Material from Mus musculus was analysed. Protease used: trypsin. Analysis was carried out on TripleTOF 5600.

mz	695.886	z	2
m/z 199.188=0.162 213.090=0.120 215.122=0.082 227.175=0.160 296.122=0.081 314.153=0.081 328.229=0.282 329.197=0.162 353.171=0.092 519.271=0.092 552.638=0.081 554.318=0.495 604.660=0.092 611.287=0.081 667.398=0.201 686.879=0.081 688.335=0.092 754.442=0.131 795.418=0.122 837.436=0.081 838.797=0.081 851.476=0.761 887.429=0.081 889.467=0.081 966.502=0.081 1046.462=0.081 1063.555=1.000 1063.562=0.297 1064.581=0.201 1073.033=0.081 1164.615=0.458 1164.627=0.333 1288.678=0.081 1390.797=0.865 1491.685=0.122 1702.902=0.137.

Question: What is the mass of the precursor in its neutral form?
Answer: 1389.757 Da, the result of (m/z minus 1.00728) times 2.

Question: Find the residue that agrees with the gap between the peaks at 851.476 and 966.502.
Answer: The two peaks differ by 115.026; this matches aspartate (D), residue mass 115.027.

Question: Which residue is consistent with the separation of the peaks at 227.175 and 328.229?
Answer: Spacing 101.054 -> threonine (T), residue mass 101.048.

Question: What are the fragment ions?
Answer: 213.090 PD internal | 227.175 b2 | 328.229 b3 | 329.197 y3 | 554.318 y5 | 667.398 y6 | 686.879 prec-H2O^2 | 851.476 y8 | 966.502 y9 | 1063.555 y10 | 1164.615 y11

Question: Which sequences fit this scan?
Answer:
* LITPDPSLPQPGR [99%]

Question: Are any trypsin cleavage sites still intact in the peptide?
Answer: It has none.

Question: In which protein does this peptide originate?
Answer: Sodium- and chloride-dependent betaine transporter (Slc6a12, P31651), residues 572 to 584.